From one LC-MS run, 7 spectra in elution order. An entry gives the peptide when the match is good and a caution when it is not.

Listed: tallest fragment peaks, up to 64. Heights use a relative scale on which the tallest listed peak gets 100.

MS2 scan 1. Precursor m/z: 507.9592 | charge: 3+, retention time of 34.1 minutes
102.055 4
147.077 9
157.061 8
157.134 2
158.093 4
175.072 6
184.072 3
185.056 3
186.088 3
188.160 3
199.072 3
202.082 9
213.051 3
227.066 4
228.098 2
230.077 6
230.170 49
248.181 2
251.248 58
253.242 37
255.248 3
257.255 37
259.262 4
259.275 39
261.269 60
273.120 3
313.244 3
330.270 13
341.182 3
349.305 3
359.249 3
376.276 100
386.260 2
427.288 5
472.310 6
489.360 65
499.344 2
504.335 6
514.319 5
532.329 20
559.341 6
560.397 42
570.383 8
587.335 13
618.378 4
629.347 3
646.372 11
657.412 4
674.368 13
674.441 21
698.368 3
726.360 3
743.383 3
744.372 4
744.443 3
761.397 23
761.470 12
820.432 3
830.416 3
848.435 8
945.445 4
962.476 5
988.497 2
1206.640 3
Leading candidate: SSK(tmt)NDSNAIK(tmt), 99%
Modified residues: a TMT 6/10/11-plex tag on K3 and a TMT 6/10/11-plex tag on K10; Formula: C58[13C]8H114N16[15N]2O22; Share of listed intensity explained: 61%
Peak annotations:
376.276: y1
489.360: y2
230.170: intact tag
560.397: y3
761.397: b5
674.441: y4
532.329: b3
674.368: int SK(tmt)ND
587.335: int K(tmt)ND
761.470: y5
646.372: b4
202.082: int SN
147.077: a2
157.061: b2-H2O
848.435: b6
472.310: int K(tmt)N
504.335: a3
230.077: int ND
559.341: int SK(tmt)N
175.072: b2
962.476: b7
514.319: b3-H2O
744.372: b5-NH3
618.378: a4
657.412: y4-NH3
158.093: int NA-CO
945.445: b7-NH3
743.383: b5-H2O
830.416: b6-H2O
744.443: y5-NH3
184.072: int SN-H2O
820.432: a6
359.249: y1-NH3
629.347: b4-NH3
273.120: int SNA
186.088: int NA

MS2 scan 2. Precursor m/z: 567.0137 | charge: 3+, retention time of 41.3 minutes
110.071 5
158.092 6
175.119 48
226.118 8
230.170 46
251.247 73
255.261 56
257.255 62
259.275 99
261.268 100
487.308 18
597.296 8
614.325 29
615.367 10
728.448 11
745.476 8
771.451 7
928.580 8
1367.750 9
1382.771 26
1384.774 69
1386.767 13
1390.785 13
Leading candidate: (tmt)-KEQIK(tmt)PQVDR, 75% / K(tmt)EQIK(tmt)PQVDR, 20%
Localization is not certain.
Peak annotations (top candidate):
175.119: y1
230.170: intact tag
614.325: y5
487.308: b2
728.448: b4
615.367: b3
597.296: y5-NH3
158.092: y1-NH3

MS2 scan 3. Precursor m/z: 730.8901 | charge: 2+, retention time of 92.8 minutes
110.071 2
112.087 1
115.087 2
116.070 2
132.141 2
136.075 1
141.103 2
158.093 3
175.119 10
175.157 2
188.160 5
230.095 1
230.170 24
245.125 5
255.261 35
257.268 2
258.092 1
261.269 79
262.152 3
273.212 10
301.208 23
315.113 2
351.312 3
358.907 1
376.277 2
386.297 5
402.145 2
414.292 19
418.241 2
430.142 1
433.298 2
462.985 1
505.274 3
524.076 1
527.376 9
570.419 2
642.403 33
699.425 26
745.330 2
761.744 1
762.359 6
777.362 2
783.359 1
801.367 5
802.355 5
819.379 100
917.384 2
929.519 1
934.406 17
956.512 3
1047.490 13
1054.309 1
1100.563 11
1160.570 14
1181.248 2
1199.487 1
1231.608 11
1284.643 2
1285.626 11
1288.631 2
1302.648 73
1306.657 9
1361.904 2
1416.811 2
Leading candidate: (tmt)-ALIDGPC(cam)SGVSR, 75%
Peak annotations:
819.379: y8
642.403: b4
699.425: b5
230.170: intact tag
301.208: b1
414.292: b2
934.406: y9
1160.570: y11
1047.490: y10
1100.563: b9
273.212: a1
175.119: y1
527.376: b3
762.359: y7
386.297: a2
802.355: y8-NH3
245.125: y2-NH3
801.367: y8-H2O
262.152: y2
956.512: b7
505.274: y5
158.093: y1-NH3
402.145: int GPC(cam)S
315.113: int GPC(cam)
418.241: y4
917.384: y9-NH3
745.330: y7-NH3
112.087: imm. R-NH3
258.092: int PC(cam)
230.095: int PC(cam)-CO
430.142: int DGPC(cam)

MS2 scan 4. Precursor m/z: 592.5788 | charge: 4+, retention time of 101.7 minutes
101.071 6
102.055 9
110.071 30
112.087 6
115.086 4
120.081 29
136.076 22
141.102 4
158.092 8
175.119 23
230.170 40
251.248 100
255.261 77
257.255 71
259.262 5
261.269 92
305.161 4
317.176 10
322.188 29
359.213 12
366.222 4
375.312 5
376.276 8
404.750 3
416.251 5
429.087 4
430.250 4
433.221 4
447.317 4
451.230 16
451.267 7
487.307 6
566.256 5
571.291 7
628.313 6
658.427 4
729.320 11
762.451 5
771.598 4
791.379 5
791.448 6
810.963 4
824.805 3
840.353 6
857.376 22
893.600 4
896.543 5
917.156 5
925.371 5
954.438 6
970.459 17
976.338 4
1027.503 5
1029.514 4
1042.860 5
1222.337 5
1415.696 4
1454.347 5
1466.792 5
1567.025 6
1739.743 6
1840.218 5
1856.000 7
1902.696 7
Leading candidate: (tmt)-EAPK(tmt)RENLLQYDEFR selected as M+1, 99%
Modified residues: a TMT 6/10/11-plex tag on the N-terminus and a TMT 6/10/11-plex tag on K4; Formula: C100[13C]8H170N26[15N]2O31; Share of listed intensity explained: 32%
Peak annotations:
230.170: intact tag
322.188: y2
120.081: imm. F
175.119: y1
857.376: y6
136.076: imm. Y
970.459: y7
451.230: y3
359.213: b1
729.320: y5
102.055: imm. E
158.092: y1-NH3
101.071: imm. Q
112.087: imm. R-NH3
840.353: y6-NH3
566.256: y4
305.161: y2-NH3
430.250: b2
433.221: y3-H2O

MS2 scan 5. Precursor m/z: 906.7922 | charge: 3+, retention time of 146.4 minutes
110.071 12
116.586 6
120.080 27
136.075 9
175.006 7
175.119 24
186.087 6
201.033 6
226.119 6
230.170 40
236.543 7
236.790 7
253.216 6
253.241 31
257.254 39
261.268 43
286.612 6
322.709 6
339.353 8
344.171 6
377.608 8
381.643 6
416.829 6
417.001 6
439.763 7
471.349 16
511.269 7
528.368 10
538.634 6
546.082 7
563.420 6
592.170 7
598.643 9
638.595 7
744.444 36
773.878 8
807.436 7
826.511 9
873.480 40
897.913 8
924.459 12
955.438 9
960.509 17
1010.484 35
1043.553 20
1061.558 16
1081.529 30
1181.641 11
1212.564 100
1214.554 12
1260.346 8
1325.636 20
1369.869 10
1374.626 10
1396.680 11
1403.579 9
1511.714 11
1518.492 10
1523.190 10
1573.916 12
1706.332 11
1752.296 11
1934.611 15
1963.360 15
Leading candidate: K(tmt)LGTDESTFNAIMASQSYEQLR, 98%
Modified residues: a TMT 6/10/11-plex tag on K1; Formula: C114[13C]4H189N30[15N]O40S; Share of listed intensity explained: 48%
Peak annotations:
1212.564: y10
873.480: b6
230.170: intact tag
744.444: b5
1010.484: y8
1081.529: y9
120.080: imm. F
175.119: y1
1043.553: b8-H2O
1325.636: y11
960.509: b7
1061.558: b8
471.349: b2
1396.680: y12
528.368: b3
136.075: imm. Y
186.087: int NA

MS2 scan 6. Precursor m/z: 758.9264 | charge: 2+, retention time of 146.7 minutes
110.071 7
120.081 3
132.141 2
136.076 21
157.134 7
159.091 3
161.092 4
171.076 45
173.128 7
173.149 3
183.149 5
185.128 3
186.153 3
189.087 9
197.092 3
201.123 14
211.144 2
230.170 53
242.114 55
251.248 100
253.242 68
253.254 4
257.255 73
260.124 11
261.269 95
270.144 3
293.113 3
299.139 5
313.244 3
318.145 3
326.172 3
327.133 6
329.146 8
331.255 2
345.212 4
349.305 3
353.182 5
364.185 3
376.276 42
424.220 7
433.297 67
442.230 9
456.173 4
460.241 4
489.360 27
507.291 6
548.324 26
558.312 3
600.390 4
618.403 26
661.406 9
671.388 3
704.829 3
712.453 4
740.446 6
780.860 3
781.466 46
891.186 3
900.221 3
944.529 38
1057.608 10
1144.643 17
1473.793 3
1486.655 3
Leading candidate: STAISLYYELK(tmt), 99%
Modified residues: a TMT 6/10/11-plex tag on K11; Formula: C68[13C]4H114N13[15N]O21; Share of listed intensity explained: 42%
Peak annotations:
242.114: b3-H2O
230.170: intact tag
781.466: y4
171.076: b2-H2O
376.276: y1
944.529: y5
489.360: y2
618.403: y3
136.076: imm. Y
1144.643: y7
260.124: b3
1057.608: y6
189.087: b2
442.230: b5-H2O
460.241: b5
600.390: y3-H2O
456.173: int YYE
161.092: a2
364.185: int SLY

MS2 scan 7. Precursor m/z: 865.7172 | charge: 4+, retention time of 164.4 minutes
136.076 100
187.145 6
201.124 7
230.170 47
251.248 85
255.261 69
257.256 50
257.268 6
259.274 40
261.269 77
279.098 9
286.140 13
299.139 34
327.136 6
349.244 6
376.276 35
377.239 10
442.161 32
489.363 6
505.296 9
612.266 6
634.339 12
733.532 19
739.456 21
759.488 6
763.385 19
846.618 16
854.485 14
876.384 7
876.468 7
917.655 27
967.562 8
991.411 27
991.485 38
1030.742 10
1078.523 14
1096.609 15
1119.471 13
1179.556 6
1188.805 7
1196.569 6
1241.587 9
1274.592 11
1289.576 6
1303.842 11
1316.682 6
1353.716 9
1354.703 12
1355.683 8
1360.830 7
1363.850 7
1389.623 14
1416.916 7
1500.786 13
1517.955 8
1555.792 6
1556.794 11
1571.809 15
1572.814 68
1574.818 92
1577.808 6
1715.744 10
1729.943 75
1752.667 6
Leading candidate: YYDLGLPYRDQTDDQVTIDSALAIK(tmt)K(tmt), 99%
Modified residues: a TMT 6/10/11-plex tag on K25 and a TMT 6/10/11-plex tag on K26; Formula: C150[13C]8H249N35[15N]2O49; Share of listed intensity explained: 29%
Peak annotations:
136.076: imm. Y
230.170: intact tag
376.276: y1
299.139: a2
442.161: b3
917.655: y4
733.532: y2
846.618: y3
286.140: int DLG
1303.842: y8
1715.744: b14
1030.742: y5
1517.955: y10
1188.805: y7
1416.916: y9
327.136: b2
759.488: y10^2+
612.266: b5

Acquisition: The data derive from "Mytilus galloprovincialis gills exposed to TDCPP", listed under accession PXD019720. The origin of the sample is Mytilus galloprovincialis. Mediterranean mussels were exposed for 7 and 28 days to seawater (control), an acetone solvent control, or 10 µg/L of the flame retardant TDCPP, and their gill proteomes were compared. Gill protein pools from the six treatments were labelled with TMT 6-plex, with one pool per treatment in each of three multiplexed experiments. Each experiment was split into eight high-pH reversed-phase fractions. The sample: run type: fraction series; material: gills; mixed conditions: control, solvent control (acetone) and TDCPP 10 µg/L at 7 and 28 days; extract: high pH reversed-phase peptide fraction; fraction: fraction 4. Proteolysis was carried out with trypsin. Instrument | LTQ Orbitrap Elite.